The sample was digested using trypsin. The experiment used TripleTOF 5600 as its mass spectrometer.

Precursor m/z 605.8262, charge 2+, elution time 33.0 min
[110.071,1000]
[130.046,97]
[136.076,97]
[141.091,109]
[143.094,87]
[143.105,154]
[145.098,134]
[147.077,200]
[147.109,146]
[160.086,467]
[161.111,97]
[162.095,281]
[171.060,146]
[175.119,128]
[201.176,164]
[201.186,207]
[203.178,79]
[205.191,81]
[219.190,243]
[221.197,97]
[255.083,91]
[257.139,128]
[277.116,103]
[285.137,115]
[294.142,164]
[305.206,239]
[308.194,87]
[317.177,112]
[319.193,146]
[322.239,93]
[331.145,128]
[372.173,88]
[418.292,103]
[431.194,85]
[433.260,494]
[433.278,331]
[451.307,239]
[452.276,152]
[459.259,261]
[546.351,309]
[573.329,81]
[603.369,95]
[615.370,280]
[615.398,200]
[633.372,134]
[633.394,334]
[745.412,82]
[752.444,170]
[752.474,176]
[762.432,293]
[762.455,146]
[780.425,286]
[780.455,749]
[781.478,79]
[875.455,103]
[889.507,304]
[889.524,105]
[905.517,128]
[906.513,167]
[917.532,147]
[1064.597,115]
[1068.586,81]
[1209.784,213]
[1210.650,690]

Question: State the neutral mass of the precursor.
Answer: Evaluating 2 × (m/z − 1.00728) gives 1209.638 Da.

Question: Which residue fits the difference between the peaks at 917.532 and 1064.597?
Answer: The observed gap, 147.065, agrees with the residue mass of phenylalanine (F), 147.068.

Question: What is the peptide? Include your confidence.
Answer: [iTRAQ8plex]-QLSFHFQ
Certainty: high, 98%

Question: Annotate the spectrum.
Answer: H immonium at 110.07 | y1 at 147.08 | y2-NH3 at 277.12 | y2 at 294.14 | b1 at 433.28 | b5 2+ at 459.26 | b2 at 546.35 | b3-H2O at 615.37 | b3 at 633.39 | b4-H2O at 762.46 | b4 at 780.46 | a5 at 889.52 | b5 at 917.53 | b6 at 1064.60 | prec at 1210.65

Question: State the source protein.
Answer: Tryptophan--tRNA ligase, cytoplasmic (Wars1, P32921), residues 469 to 475.

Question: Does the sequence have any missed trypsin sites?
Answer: Missed cleavages: none.

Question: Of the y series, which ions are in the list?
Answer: y1 and y2.

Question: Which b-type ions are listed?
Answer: b1, b2, b3, b4, b5 and b6.